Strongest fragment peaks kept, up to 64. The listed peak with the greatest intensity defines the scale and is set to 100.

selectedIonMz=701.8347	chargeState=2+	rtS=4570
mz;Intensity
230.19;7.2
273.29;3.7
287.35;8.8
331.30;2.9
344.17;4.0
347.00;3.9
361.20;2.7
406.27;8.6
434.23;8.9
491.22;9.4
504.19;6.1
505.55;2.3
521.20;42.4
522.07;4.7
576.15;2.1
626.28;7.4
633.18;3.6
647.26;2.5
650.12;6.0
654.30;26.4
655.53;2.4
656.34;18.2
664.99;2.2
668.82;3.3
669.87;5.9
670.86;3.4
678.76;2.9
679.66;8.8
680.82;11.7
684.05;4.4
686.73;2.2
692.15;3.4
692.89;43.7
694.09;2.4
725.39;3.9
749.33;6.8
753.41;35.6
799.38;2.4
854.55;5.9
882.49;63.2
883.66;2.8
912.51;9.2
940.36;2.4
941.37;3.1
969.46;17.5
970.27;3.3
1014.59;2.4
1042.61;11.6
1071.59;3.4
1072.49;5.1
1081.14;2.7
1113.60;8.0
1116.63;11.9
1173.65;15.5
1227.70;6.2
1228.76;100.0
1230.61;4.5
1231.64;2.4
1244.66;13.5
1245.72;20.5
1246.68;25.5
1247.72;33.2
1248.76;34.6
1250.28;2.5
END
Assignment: [TMT6plex]-GFGYVEC[Carbamidomethyl]ADR
Match confidence: very strong, 99%
Matched intensity: 62%
From protein: RNA-binding protein 39 (PAPYR_8472, A0ABQ8UD27)
Protein's organism: Paratrimastix pyriformis
Neutral mass: 1401.655 Da
Order not shown by the fragments: none
Ions assigned: 361.20 = y3 | 521.20 = y4 | 749.33 = y6 | 912.51 = y7 | 969.46 = y8 | 1116.63 = y9 | 287.35 = b1 | 434.23 = b2 | 491.22 = b3 | 654.30 = b4 | 753.41 = b5 | 882.49 = b6 | 1042.61 = b7 | 1113.60 = b8 | 1228.76 = b9 | 273.29 = y2-NH3 | 344.17 = y3-NH3 | 504.19 = y4-NH3 | 633.18 = y5-NH3 | 406.27 = a2 | 626.28 = a4 | 854.55 = a6 | 1014.59 = a7 | 692.89 = prec-H2O++ | 522.07 = y4 iso1 | 883.66 = b6 iso1 | 970.27 = y8 iso1

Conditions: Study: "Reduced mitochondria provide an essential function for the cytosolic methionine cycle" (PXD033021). The sample was sourced from Paratrimastix pyriformis. Recorded for this sample: material: cells; tmt channels: differential centrifugation subcellular fractions (LOPIT). The proteins underwent trypsin digestion. For these measurements the instrument was Orbitrap Fusion and fragmentation was done by CID. Fragment tolerance: 0.5 m/z.